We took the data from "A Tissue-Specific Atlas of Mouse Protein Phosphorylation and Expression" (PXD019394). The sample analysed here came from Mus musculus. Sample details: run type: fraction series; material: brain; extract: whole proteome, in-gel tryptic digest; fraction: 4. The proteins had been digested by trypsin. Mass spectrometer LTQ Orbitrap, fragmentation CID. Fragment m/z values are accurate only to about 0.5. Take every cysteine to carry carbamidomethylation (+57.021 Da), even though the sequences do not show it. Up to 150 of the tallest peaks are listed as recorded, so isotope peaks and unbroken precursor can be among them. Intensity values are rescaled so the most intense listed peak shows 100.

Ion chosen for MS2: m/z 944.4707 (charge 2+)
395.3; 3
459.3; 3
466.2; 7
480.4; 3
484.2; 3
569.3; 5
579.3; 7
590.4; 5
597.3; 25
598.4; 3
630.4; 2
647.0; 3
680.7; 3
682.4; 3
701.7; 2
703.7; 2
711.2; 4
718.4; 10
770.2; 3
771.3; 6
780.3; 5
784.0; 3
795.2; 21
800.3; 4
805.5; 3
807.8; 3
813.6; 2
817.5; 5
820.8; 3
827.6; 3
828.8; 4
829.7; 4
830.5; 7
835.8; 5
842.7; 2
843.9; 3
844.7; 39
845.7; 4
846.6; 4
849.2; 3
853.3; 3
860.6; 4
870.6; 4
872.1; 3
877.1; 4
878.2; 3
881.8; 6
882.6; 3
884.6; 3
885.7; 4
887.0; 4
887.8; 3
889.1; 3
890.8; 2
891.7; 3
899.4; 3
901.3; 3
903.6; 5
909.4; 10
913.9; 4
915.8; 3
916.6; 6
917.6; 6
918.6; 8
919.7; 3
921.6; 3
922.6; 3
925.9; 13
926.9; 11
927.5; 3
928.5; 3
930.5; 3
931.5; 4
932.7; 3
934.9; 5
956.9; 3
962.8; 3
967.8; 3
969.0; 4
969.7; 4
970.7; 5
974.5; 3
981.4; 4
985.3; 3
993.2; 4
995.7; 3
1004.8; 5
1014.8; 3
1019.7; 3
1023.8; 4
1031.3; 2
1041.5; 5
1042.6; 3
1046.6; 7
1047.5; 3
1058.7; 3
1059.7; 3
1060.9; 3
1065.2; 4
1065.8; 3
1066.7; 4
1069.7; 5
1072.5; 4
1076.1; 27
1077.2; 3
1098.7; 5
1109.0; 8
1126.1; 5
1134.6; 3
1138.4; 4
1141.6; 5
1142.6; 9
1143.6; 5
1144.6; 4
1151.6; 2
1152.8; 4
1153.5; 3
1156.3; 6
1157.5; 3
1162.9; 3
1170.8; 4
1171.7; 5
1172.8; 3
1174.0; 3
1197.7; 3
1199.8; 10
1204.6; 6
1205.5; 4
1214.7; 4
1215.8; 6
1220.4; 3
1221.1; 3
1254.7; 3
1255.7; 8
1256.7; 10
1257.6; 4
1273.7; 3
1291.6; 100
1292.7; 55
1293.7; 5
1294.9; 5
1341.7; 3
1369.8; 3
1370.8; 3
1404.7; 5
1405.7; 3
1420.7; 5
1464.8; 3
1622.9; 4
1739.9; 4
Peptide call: EAPDALPEFTVQMGNLR
ID confidence: 99%
Theoretical neutral mass: 1886.9196 Da | Precursor error: +3.8 ppm | Intensity explained: 35% | Bonds covered: 8 of 16 | Source protein: Plexin-B1 (Plxnb1, Q8CJH3) | Protein positions: 1437-1453 | Taxon: Mus musculus | Observed mass: 1886.927 Da | Order not shown by the fragments: E1-A2, P3-A5, P7-F9, G14-R17
Assignments: 459.3 [y4], 466.2 [b5-H2O], 484.2 [b5], 569.3 [a6], 579.3 [b6-H2O], 590.4 [y5], 597.3 [b6], 598.4 [b6+i], 718.4 [y6], 805.5 [b8-H2O], 817.5 [y7], 844.7 [y15^2], 918.6 [y8], 919.7 [y8+i], 1142.6 [a11], 1273.7 [y11-H2O], 1291.6 [y11], 1292.7 [y11+i], 1404.7 [y12], 1405.7 [y12+i]